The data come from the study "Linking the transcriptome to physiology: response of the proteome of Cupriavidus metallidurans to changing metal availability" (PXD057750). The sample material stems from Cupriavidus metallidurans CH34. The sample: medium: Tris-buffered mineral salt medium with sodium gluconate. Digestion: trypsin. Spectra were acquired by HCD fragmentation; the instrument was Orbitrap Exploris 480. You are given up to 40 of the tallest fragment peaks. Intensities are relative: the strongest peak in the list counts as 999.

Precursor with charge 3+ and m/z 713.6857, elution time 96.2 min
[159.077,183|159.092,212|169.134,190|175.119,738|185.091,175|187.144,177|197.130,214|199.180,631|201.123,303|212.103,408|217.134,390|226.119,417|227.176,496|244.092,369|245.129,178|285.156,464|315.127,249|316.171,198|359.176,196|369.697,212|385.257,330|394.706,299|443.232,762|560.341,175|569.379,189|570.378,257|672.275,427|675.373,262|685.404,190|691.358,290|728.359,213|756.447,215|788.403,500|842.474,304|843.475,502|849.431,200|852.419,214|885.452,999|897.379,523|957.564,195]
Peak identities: 175.119 [y1 +R], 691.358 [y7], 788.403 [y8 +P], 394.706 [y8 2+], 885.452 [y9 +P], 443.232 [y9 2+], 672.275 [b6], 897.379 [b8 +PQ], 226.119 [int(PGA)]
Best candidate: APEC[Carbamidomethyl]VDPQPFLPPGAAPYGR (confidence 0.90)
Mods: carbamidomethylation on C4
Theoretical neutral mass: 2138.0255 Da
Matched intensity: 37%
Bonds covered: 6 of 19
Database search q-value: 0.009
Taxon: Cupriavidus metallidurans
Measured neutral mass: 2138.035 Da